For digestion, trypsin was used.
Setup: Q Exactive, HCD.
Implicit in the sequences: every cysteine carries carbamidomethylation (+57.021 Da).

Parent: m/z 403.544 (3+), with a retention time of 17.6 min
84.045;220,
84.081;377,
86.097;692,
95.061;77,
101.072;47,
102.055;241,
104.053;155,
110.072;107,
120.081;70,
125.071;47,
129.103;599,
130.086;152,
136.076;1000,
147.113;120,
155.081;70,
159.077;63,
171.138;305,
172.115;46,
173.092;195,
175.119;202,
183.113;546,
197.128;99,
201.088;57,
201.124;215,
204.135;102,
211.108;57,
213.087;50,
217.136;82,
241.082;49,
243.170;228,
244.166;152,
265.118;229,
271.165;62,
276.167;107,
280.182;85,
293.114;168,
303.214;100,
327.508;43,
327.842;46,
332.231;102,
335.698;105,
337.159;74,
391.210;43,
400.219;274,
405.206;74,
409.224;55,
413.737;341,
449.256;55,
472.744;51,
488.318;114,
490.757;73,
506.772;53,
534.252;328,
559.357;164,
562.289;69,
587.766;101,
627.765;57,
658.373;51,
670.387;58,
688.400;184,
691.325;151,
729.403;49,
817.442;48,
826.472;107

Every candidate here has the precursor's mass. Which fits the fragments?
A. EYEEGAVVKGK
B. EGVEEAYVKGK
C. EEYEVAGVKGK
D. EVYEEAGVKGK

D. The b and y ions that match come to 4 for A, 3 for B, 6 for C and 10 for D.

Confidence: 0.99
Fragment matches:
147.113,y1
204.135,y2
332.231,y3
488.318,y5
559.357,y6
280.182,y6++
688.400,y7
817.442,y8
409.224,y8++
490.757,y9++
327.508,y9+++
129.103,y1-H2O
130.086,y1-NH3
670.387,y7-H2O
335.698,y7-H2O++
400.219,y8-H2O++
211.108,b2-H2O
102.055,a1
201.124,a2
84.045,E-H2O immonium
84.081,K-NH3 immonium
136.076,Y immonium
327.842,y9+++ isotope